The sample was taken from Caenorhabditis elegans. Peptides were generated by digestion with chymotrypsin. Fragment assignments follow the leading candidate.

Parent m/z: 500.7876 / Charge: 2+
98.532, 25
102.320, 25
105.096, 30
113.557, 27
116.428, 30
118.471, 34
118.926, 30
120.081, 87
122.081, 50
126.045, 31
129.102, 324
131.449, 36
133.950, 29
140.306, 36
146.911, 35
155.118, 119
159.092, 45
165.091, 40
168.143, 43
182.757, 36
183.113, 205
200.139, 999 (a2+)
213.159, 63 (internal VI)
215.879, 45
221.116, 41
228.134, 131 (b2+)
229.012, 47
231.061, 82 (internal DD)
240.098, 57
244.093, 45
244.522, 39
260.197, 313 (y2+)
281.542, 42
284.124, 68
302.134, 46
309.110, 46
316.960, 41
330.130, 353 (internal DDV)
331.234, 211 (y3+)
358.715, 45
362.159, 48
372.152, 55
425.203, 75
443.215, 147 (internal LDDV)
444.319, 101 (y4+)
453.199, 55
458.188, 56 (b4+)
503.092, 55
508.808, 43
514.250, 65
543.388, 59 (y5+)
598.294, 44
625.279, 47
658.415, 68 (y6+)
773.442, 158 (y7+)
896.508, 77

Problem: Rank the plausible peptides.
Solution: NLDDVIAKL - 0.99

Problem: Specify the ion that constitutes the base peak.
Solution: Identity of m/z 200.139: a2+ - the first 2 residues (NL), charge 1+, minus CO.